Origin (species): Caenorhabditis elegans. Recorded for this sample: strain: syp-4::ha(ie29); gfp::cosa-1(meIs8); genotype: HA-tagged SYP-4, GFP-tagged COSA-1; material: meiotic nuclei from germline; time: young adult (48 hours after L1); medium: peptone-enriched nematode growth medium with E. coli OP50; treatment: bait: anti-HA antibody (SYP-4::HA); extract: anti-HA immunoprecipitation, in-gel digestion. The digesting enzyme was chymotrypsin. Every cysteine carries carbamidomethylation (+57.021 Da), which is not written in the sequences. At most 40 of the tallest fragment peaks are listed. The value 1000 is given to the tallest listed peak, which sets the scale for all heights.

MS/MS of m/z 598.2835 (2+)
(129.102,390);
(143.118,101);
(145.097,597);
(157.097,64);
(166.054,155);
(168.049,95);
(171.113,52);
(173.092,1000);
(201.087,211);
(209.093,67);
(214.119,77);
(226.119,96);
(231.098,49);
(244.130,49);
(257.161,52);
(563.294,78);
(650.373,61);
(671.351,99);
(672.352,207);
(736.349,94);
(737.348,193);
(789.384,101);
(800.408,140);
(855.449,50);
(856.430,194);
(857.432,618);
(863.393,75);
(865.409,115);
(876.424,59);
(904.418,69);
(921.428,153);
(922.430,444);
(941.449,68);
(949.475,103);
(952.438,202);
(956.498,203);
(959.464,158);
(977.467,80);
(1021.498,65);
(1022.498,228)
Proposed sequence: DKYRPESTEA (good)
Mods: none
Mass error: +0.6 ppm
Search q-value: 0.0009
Protein's organism: Caenorhabditis elegans
Annotation: 201.087 = y2-H2O, 226.119 = b2-H2O, 244.130 = b2, 563.294 = b4, 789.384 = b6, 876.424 = b7, 949.475 = a8, 952.438 = y8, 959.464 = b8-H2O, 977.467 = b8